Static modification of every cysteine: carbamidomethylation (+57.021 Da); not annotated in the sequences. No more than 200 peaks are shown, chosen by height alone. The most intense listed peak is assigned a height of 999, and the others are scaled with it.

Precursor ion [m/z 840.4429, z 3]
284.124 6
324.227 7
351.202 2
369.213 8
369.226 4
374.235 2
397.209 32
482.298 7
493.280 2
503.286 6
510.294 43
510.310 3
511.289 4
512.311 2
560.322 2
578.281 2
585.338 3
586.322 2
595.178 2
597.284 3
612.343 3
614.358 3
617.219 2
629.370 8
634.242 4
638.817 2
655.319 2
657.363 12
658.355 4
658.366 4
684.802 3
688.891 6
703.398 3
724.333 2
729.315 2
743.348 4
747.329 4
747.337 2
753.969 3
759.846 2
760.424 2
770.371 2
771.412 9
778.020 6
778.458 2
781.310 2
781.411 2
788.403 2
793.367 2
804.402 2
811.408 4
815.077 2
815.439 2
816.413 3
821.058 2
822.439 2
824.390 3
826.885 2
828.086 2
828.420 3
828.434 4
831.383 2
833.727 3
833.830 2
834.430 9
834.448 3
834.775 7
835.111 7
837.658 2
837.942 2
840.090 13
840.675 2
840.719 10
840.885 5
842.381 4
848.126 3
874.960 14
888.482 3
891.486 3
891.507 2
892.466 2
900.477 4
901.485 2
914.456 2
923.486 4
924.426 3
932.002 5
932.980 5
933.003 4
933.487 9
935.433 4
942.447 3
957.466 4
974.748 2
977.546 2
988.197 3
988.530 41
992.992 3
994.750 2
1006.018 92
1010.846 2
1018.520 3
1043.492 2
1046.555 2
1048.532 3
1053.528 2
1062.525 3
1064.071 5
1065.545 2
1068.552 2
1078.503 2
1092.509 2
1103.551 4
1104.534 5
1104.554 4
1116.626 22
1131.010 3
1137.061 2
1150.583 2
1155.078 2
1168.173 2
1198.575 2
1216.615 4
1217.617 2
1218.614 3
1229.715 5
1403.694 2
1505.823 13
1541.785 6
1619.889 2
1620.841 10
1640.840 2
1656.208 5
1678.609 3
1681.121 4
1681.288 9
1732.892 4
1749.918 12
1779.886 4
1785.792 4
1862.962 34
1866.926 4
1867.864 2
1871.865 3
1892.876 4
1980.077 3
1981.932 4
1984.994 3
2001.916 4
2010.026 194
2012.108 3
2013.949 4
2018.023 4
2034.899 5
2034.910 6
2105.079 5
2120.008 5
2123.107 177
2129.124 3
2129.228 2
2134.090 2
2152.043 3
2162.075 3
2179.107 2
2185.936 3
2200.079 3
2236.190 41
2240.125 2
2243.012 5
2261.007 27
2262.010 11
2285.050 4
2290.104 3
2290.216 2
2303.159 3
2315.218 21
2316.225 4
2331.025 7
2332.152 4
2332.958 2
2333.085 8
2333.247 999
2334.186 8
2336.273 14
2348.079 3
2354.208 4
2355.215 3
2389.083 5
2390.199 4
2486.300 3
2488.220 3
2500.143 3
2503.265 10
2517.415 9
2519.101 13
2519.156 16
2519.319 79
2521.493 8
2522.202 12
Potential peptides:
#1 GEPIIFNQDEFIKPTSSIEGLGK (90%)
Mods: none; Chemical formula: C114H179N27O37; Monoisotopic mass: 2518.2955 Da; Precursor error: +4.5 ppm; Explained intensity: 71%; Bond coverage: 15 of 22; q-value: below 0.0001; From protein: Beta-ketoadipyl-CoA thiolase (pcaF, A0A3M7LEH3); Location: 215-237; Species: Chryseobacterium nematophagum; Residues the ladder does not order: G1-E2, T15-S16, S17-I18, E19-K23
Peak assignments: b3 (284.124); internal-PII (324.227); a4 (369.213); b4 (397.209); a5 (482.298); y5 (503.286); b5 (510.294); internal-PIIFN (585.338); a6 (629.370); b6 (657.363); b6 13C (658.366); y13++ (688.891); y7 (703.398); b7 (771.412); y16++ (874.960); y9 (891.486); y10 (988.530); y11 (1116.626); y12 (1229.715); b12 (1403.694); y14 (1505.823); y15 (1620.841); y17 (1862.962); y18 (2010.026); y19-H2O (2105.079); y19 (2123.107); y20 (2236.190); y21-H2O (2315.218); y21-H2O 13C (2316.225); y21 (2333.247); precursor (2519.319)

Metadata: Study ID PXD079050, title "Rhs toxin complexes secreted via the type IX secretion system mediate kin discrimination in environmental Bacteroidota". Sample origin: Chryseobacterium nematophagum. Experimental condition: material: culture supernatant (secreted proteins); time: overnight culture; extract: TCA precipitation. The peptides come from proteins digested with trypsin. The experiment used timsTOF HT as its mass spectrometer.